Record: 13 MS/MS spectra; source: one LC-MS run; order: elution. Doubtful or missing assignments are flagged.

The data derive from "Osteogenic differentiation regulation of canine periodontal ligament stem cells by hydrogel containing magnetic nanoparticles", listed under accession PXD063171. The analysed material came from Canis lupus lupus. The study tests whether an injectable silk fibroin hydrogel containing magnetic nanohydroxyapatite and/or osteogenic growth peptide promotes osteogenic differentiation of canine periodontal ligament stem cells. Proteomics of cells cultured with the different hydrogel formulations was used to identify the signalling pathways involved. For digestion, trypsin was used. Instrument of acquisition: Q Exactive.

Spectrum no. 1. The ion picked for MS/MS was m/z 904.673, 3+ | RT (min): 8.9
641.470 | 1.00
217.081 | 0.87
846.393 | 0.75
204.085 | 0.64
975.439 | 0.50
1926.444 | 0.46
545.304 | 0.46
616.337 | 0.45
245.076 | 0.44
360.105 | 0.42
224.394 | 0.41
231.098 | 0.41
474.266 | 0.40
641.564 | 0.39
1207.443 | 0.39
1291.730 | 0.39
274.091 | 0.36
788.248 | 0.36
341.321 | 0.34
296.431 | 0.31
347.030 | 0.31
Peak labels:
474.266 y5
545.304 y6
616.337 y7
846.393 y9
975.439 y10
245.076 b2
360.105 b3
217.081 a2
Top candidate: DEDEEDEDDKEEEEEDDAAAGQAK isolated at M+1
P(correct): 90%
Mods: none | Calculated monoisotopic mass: 2710.0009 Da

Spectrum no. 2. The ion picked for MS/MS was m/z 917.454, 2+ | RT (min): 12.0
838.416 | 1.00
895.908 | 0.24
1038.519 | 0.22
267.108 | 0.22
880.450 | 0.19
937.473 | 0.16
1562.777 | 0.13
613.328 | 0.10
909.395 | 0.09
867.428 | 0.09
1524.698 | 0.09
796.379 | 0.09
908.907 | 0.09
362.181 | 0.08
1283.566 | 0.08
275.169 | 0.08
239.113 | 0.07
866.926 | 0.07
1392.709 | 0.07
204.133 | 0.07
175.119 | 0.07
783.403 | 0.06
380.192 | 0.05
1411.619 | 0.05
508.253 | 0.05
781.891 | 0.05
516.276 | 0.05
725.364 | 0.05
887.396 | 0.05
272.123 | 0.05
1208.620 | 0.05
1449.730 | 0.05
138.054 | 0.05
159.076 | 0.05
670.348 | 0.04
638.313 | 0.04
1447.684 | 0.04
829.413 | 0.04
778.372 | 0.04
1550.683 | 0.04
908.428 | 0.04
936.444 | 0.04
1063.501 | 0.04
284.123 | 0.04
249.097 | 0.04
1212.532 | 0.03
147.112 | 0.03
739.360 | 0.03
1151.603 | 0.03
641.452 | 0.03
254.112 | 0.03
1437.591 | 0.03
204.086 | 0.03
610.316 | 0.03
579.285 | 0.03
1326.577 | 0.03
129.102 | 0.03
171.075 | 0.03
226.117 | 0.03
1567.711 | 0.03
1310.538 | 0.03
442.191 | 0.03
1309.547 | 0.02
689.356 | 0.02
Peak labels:
147.112 y1
204.133 y2
275.169 y3
516.276 y6
613.328 y7
670.348 y8
783.403 y9
880.450 y10
937.473 y11
1038.519 y12
1151.603 y13
1208.620 y14
1392.709 y16
1449.730 y17
725.364 y17^2+
1562.777 y18
781.891 y18^2+
838.416 y19^2+
866.926 y20^2+
159.076 b2
272.123 b3
442.191 b5
796.379 b9
129.102 y1-H2O
829.413 y19-H2O^2+
254.112 b3-H2O
778.372 b9-H2O
936.444 b11-H2O
171.075 int GP(+15.99)
284.123 int GP(+15.99)P(+15.99)
867.428 y20^2+ 13C
Top candidate: TGP(+15.99)P(+15.99)GPSGITGPP(+15.99)GPP(+15.99)GAAGK
P(correct): 75%
Close rivals: another sequence or form (prob. 25%)

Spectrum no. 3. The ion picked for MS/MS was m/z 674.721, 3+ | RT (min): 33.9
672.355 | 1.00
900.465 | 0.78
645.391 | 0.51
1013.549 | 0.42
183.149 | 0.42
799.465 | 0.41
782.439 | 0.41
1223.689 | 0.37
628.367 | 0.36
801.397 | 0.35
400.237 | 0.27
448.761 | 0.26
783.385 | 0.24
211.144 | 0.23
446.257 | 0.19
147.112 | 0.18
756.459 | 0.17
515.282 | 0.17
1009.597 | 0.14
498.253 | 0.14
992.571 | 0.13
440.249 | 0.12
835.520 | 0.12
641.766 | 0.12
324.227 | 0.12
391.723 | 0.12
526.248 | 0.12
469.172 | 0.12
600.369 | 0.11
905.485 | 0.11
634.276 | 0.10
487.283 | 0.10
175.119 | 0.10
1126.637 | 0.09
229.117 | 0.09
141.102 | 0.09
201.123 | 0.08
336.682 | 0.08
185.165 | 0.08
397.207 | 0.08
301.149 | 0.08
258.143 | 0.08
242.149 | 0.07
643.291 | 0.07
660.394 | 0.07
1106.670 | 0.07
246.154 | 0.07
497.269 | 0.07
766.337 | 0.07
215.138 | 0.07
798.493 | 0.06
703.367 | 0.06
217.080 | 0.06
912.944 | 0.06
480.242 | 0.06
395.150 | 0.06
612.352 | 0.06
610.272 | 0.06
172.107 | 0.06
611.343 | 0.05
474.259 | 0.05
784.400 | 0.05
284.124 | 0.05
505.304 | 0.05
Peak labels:
147.112 y1
446.257 y4
672.355 y6
336.682 y6^2+
801.397 y7
900.465 y8
1013.549 y9
1126.637 y10
1223.689 y11
612.352 y11^2+
799.465 b7
400.237 b7^2+
448.761 b8^2+
1009.597 b9
505.304 b9^2+
258.143 y2-H2O
783.385 y7-H2O
782.439 b7-NH3
391.723 b7-NH3^2+
440.249 b8-NH3^2+
992.571 b9-NH3
183.149 int PL-CO
201.123 int TV
211.144 int PL
217.080 int DT
229.117 int VE
284.124 int PEG
324.227 int PLL
397.207 int PEGI
526.248 int PEGIE
Top candidate: QKDTVVKPLLVEPEGIEK
P(correct): 90%
Mods: none | Calculated monoisotopic mass: 2021.1409 Da | Peptide ends: one end was not made by the enzyme

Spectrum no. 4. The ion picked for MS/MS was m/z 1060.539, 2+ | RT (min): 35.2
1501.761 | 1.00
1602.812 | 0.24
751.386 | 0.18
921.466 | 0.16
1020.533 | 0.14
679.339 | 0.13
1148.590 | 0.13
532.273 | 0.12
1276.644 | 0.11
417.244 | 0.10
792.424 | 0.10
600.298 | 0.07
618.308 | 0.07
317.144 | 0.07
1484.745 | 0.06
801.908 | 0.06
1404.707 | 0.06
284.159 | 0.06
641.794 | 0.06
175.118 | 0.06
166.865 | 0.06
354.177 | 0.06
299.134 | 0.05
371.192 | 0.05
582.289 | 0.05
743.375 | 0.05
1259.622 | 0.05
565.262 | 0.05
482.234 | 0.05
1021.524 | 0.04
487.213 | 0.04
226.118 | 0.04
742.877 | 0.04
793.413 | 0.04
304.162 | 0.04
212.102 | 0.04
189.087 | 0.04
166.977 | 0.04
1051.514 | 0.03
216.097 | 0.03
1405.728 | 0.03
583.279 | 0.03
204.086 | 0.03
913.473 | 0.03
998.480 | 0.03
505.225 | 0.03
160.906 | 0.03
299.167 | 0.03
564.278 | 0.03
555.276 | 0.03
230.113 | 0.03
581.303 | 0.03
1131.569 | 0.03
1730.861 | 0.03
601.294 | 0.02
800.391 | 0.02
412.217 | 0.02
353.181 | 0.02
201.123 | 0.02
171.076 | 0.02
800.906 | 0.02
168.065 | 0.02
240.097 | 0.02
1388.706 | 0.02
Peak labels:
175.118 y1
304.162 y2
417.244 y3
532.273 y4
679.339 y5
792.424 y6
921.466 y7
1020.533 y8
1148.590 y9
1276.644 y10
1404.707 y11
1501.761 y12
751.386 y12^2+
1602.812 y13
801.908 y13^2+
1730.861 y14
201.123 b2
618.308 b6
1131.569 y9-NH3
1259.622 y10-NH3
1484.745 y12-NH3
742.877 y12-NH3^2+
284.159 b3-H2O
371.192 b4-H2O
600.298 b6-H2O
1051.514 parent-NH3^2+
171.076 int ST-H2O
189.087 int ST
212.102 int QT-H2O
216.097 int SQ
226.118 int PQ
230.113 int QT
299.134 int TSQ-H2O
317.144 int TSQ
354.177 int PQQ
482.234 int PQQQ
505.225 int ELFD
581.303 int PQQQV
743.375 y12-NH3^2+ 13C
Top candidate: LSTSQTPQQQVELFDLER isolated at M+1
P(correct): 99%
Mods: none | Calculated monoisotopic mass: 2118.0593 Da

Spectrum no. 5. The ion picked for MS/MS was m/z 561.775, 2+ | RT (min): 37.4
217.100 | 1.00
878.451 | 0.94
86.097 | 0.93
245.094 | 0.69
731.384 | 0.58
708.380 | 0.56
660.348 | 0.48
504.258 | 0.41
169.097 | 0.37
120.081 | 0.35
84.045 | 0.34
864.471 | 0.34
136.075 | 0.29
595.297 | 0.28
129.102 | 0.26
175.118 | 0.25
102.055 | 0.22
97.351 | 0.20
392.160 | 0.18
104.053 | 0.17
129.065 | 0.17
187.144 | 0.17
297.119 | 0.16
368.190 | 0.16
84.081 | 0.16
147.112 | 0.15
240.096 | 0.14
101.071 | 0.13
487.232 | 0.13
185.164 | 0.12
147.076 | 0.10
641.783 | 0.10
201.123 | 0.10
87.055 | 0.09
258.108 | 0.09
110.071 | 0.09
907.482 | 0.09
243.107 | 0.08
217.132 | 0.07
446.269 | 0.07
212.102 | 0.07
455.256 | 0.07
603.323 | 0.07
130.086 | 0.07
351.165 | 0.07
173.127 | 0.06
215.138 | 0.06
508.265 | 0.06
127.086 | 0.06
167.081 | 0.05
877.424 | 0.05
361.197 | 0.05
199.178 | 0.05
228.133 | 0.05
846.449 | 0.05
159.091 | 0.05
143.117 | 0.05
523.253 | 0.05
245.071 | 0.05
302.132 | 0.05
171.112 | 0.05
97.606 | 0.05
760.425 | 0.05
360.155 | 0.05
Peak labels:
175.118 y1
504.258 y4
603.323 y5
660.348 y6
731.384 y7
878.451 y8
245.094 b2
392.160 b3
487.232 y4-NH3
217.100 a2
101.071 int AG-CO
129.065 int AG
228.133 int AGV
104.053 imm. M
120.081 imm. F
Top candidate: (+26.02)-SMFAGVPTMR
P(correct): 80%
Close rivals: another sequence or form (prob. 20%)

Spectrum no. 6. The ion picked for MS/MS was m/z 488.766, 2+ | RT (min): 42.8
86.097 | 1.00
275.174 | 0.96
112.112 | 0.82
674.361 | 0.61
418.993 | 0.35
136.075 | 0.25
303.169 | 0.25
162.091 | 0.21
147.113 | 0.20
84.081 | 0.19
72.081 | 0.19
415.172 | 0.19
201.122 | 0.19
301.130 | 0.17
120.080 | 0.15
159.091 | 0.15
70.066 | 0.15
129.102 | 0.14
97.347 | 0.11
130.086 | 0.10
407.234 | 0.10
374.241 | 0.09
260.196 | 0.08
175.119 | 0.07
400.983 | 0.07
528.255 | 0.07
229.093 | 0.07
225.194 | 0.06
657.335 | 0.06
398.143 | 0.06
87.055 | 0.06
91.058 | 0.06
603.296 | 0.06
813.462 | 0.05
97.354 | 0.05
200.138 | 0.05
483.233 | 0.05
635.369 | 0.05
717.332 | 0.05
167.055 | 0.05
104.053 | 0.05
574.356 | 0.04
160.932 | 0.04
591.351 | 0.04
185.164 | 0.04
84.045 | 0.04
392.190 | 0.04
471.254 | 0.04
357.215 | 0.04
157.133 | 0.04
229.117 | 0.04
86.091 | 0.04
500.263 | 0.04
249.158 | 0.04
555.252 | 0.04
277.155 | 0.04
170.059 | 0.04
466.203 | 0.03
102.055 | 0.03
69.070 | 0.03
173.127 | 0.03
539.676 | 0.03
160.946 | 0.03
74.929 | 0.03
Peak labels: nothing assigned
Top candidate: none found

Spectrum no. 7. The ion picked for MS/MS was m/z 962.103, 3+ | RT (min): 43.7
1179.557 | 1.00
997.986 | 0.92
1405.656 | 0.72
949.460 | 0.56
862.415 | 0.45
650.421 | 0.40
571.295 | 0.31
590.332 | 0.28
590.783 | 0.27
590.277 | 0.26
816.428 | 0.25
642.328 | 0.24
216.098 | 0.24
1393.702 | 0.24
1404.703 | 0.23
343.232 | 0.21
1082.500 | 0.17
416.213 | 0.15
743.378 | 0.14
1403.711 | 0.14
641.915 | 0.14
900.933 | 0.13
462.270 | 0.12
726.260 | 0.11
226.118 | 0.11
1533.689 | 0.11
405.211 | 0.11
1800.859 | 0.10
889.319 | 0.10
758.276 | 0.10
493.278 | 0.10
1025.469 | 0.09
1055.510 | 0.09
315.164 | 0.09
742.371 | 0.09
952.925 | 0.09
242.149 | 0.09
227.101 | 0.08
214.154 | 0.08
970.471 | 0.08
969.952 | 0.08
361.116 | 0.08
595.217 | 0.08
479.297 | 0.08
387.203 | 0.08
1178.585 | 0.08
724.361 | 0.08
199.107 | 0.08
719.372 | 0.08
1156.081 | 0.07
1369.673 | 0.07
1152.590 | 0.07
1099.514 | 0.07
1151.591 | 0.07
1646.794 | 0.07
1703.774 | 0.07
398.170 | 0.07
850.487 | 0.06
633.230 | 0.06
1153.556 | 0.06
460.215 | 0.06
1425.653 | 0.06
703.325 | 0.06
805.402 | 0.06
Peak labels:
571.295 y5
642.328 y6
805.402 y7
862.415 y8
1025.469 y9
1082.500 y10
1179.557 y11
590.277 y11^2+
1405.656 y13
703.325 y13^2+
1533.689 y14
1646.794 y15
1800.859 y17
900.933 y17^2+
949.460 y18^2+
997.986 y19^2+
361.116 b4
595.217 b6
758.276 b7
889.319 b8
199.107 int PE-CO
214.154 int LQ-CO
226.118 int QP
227.101 int PE
242.149 int LQ
398.170 int YAY
462.270 int PPPGL
493.278 int PPGLQ
590.783 y11^2+ 13C
Top candidate: GGMDYAYMPPPGLQPEPGYGYAPNQGR isolated at M+1
P(correct): 99%
Mods: none | Calculated monoisotopic mass: 2882.2792 Da

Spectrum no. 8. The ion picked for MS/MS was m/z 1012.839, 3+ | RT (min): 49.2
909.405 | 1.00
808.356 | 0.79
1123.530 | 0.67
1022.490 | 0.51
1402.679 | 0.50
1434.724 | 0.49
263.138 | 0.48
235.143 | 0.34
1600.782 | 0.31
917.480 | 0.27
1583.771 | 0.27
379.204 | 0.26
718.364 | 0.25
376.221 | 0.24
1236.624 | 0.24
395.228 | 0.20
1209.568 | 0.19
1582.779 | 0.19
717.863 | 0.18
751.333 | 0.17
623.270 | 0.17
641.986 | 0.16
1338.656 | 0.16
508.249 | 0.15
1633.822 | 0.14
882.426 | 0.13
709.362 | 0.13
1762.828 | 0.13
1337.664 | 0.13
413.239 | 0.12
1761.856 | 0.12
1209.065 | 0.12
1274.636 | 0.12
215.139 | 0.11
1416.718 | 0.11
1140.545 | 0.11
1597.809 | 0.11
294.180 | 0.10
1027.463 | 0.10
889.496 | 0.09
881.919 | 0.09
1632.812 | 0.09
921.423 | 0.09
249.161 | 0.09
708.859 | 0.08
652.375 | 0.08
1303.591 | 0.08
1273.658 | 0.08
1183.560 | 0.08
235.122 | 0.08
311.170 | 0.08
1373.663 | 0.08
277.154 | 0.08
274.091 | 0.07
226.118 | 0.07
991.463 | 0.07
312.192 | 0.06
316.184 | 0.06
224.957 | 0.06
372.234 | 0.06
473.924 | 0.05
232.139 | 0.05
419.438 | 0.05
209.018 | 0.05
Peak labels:
232.139 y2
379.204 y3
508.249 y4
623.270 y5
751.333 y6
808.356 y7
909.405 y8
1022.490 y9
1123.530 y10
1236.624 y11
1337.664 y12
1434.724 y13
717.863 y13^2+
1632.812 y15
1761.856 y16
263.138 b2
376.221 b3
652.375 b5
917.480 b7
1402.679 b12
1600.782 b14
1416.718 y13-H2O
708.859 y13-H2O^2+
1183.560 y22-NH3^2+
1582.779 b14-H2O
1583.771 b14-NH3
235.143 a2
215.139 int TL
226.118 int PAG
277.154 int YI
294.180 int PTL-H2O
312.192 int PTL
316.184 int TLT
413.239 int TPTL
709.362 y13-H2O^2+ 13C
718.364 y13^2+ 13C
1633.822 y15 13C
Top candidate: VYIYLQHPAGMEPTPTLTLTGQDEFGR isolated at M+2
P(correct): 99%
Mods: none | Calculated monoisotopic mass: 3033.4906 Da

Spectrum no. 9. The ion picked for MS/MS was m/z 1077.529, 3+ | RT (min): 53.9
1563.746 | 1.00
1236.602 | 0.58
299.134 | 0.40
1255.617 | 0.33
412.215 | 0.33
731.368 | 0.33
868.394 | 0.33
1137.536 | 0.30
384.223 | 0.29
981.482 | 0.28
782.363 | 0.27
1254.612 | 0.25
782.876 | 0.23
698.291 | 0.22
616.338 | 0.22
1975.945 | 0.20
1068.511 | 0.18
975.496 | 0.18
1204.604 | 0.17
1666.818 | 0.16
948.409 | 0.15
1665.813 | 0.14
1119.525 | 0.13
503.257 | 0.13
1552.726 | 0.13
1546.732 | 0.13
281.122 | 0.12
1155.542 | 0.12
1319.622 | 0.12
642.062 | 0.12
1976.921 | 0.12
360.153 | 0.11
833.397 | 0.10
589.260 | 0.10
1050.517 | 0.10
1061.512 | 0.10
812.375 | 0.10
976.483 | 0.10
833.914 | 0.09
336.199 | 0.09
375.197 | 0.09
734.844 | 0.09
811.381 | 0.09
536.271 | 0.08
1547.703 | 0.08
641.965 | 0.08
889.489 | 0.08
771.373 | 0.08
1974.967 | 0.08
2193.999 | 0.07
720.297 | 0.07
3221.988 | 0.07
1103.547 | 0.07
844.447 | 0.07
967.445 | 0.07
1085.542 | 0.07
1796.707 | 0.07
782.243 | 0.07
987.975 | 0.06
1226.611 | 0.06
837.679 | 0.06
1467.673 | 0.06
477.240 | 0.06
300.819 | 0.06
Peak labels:
375.197 y3
503.257 y4
616.338 y5
731.368 y6
844.447 y7
975.496 y8
1103.547 y9
1204.604 y10
1319.622 y11
1563.746 y13
782.363 y13^2+
1974.967 y17
987.975 y17^2+
336.199 b3
698.291 b6
811.381 b7
868.394 b8
981.482 b9
1068.511 b10
1155.542 b11
1254.612 b12
1552.726 b15
1665.813 b16
1085.542 y9-H2O
1546.732 y13-NH3
1050.517 b10-H2O
1137.536 b11-H2O
1236.602 b12-H2O
1226.611 a12
281.122 int PSN-H2O
299.134 int PSN
360.153 int PFD
412.215 int PSNI
589.260 int PFDTQ
720.297 int PFDTQM
1255.617 b12 13C
1666.818 b16 13C
Top candidate: VVHC(+57.02)SDLGLSSVPSNIPFDTQMIDLQNNK isolated at M+2
P(correct): 99%
Mods: carbamidomethylation on C4 | Calculated monoisotopic mass: 3227.5591 Da

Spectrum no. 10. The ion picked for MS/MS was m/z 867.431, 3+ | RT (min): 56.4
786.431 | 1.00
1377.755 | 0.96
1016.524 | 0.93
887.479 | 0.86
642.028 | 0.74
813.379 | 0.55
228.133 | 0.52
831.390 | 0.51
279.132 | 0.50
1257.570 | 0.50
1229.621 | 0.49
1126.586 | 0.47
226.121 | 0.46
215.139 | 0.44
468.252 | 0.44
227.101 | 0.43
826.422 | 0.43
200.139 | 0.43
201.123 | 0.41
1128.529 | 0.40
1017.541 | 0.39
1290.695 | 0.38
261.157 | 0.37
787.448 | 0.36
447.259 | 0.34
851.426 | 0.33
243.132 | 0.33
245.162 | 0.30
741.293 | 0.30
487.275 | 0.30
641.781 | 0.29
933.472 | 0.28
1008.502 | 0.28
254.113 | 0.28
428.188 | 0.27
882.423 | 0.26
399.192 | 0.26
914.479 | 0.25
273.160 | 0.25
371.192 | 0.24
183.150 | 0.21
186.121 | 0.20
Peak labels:
261.157 y3
447.259 y5
786.431 y8
887.479 y9
1016.524 y10
1229.621 y12
831.390 b8
1128.529 b11
1257.570 b12
254.113 b3-H2O
813.379 b8-H2O
Top candidate: SPSLDVTMPEAELNVETPEISVGGK isolated at M+1
P(correct): 90%
Mods: none | Calculated monoisotopic mass: 2598.2735 Da

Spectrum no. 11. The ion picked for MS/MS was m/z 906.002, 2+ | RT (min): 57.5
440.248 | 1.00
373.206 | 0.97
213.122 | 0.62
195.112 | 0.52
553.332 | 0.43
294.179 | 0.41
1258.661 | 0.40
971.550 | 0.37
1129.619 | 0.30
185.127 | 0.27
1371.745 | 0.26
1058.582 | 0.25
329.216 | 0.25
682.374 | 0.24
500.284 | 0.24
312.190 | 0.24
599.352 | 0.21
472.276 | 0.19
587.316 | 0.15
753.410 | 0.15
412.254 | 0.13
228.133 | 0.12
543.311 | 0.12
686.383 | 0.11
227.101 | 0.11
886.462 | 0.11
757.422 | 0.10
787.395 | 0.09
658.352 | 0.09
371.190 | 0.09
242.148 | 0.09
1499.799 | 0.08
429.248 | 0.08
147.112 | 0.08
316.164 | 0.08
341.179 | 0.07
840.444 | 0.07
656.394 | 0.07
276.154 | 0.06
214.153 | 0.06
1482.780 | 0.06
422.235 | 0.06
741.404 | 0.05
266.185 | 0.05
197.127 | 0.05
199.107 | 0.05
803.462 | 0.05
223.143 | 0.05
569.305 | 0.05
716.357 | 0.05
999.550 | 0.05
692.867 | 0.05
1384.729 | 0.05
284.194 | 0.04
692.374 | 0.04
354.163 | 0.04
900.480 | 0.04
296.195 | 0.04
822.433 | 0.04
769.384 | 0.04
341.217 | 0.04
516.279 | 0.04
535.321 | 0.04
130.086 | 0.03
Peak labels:
147.112 y1
276.154 y2
373.206 y3
472.276 y4
543.311 y5
656.394 y6
803.462 y7
971.550 y9
1058.582 y10
1129.619 y11
1258.661 y12
1371.745 y13
686.383 y13^2+
1499.799 y14
213.122 b2
312.190 b3
440.248 b4
553.332 b5
682.374 b6
753.410 b7
840.444 b8
130.086 y1-NH3
1482.780 y14-NH3
741.404 y14-H2O^2+
195.112 b2-H2O
294.179 b3-H2O
422.235 b4-H2O
535.321 b5-H2O
822.433 b8-H2O
185.127 a2
284.194 a3
412.254 a4
197.127 int VP
199.107 int PE-CO
214.153 int QL-CO
227.101 int PE
228.133 int VQ
242.148 int QL
316.164 int PAF
341.217 int VQL
371.190 int QLE
429.248 int PAFL
500.284 int PAFLA
599.352 int PAFLAV
Top candidate: (+26.02)-VSVQLEASPAFLAVPEK
P(correct): 90%
Mods: an acetaldehyde adduct on the N-terminus | Calculated monoisotopic mass: 1809.9877 Da

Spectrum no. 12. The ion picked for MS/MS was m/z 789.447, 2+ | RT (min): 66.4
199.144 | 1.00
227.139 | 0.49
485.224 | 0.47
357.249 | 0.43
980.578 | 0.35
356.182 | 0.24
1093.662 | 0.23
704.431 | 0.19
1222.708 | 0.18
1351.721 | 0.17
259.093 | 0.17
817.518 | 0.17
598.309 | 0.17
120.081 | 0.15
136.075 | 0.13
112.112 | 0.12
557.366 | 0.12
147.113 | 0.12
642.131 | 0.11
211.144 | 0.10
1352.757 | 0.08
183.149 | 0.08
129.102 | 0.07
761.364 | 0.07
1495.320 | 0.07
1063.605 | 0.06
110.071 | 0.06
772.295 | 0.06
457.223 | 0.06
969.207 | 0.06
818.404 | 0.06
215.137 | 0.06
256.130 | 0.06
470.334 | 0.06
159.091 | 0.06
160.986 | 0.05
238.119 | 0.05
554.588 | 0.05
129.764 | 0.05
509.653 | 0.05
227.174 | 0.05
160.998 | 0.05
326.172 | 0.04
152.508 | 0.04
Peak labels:
147.113 y1
357.249 y3
470.334 y4
557.366 y5
704.431 y6
817.518 y7
980.578 y8
1093.662 y9
1222.708 y10
227.139 b2
356.182 b3
485.224 b4
598.309 b5
761.364 b6
129.102 y1-H2O
199.144 a2
183.149 int LP-CO
211.144 int LP
259.093 int EE
120.081 imm. F
136.075 imm. Y
Top candidate: (+26.02)-SLEEIYLFSLPIK
P(correct): 90%
Mods: an acetaldehyde adduct on the N-terminus | Calculated monoisotopic mass: 1576.8752 Da

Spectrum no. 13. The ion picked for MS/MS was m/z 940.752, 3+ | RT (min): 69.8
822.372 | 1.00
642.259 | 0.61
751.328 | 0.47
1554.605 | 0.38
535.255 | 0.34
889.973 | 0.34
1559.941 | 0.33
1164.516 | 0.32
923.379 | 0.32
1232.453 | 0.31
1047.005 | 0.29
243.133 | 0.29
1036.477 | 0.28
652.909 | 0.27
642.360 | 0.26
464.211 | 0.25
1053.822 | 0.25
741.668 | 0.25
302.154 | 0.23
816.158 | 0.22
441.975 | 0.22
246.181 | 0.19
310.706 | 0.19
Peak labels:
246.181 y2
535.255 y4
751.328 y6
822.372 y7
1164.516 y10
1554.605 y13
464.211 b4
243.133 int LE
Top candidate: YSNVVFLEVDVDDC(+57.02)QDVASEC(+57.02)EVK isolated at M+1
P(correct): 90%
Mods: carbamidomethylation on C14 and carbamidomethylation on C21 | Calculated monoisotopic mass: 2818.2313 Da